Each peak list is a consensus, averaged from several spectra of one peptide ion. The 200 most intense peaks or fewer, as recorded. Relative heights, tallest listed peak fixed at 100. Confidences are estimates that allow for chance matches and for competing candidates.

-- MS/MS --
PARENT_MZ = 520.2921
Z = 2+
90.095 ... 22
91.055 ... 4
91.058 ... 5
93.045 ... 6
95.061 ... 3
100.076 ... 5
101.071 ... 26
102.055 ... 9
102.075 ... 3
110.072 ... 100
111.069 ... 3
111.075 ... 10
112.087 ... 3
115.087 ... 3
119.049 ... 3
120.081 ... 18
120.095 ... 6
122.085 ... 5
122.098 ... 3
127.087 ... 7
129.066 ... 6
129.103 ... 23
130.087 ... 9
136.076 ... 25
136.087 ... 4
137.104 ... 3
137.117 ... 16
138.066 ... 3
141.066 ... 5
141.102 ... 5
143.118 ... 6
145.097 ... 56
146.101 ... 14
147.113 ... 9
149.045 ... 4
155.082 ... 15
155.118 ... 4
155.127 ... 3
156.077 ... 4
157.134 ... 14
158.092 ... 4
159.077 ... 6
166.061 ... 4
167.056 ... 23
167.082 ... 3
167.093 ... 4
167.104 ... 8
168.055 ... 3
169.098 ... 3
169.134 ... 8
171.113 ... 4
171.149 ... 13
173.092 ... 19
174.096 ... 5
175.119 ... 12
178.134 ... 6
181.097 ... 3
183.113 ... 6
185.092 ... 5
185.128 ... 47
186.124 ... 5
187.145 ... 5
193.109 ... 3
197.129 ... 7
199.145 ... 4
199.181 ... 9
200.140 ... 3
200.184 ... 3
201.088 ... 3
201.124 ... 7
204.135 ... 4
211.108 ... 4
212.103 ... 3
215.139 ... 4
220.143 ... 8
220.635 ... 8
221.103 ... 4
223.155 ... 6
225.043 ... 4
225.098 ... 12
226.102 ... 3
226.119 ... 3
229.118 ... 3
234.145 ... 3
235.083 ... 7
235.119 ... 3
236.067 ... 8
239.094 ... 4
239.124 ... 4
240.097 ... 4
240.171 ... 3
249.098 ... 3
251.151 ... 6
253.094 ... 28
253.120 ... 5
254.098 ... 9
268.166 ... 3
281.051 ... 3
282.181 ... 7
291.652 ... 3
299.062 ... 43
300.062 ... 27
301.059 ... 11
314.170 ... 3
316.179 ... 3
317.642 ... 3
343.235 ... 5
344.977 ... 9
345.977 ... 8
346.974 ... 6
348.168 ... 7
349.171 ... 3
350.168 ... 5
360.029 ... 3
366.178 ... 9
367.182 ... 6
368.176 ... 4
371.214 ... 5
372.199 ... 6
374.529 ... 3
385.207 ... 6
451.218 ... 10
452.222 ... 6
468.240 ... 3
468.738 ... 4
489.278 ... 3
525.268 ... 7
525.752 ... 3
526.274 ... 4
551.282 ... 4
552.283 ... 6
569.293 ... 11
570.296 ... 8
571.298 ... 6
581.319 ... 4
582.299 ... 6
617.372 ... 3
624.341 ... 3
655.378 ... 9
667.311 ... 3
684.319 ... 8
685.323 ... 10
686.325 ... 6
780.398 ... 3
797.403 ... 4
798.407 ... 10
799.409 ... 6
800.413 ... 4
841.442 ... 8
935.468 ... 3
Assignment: VVADGVNSLR(+10.01)
Estimated probability: 90%
Mods: a heavy SILAC label on R10
Molecular formula: C37[13C]6H76N10[15N]4O15
Monoisotopic mass: 1038.5697 Da
Bond coverage: 3 of 9
Species: Escherichia coli
Residues whose order the peaks leave open: A3-D4, G5-L9
Marked peaks: 185.128 y1+, 655.378 y6+, 841.442 y8+, 199.145 b2+, 385.207 b4+, 171.149 a2+

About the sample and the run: Sample source (organism): Escherichia coli. How were the ions fragmented? By HCD.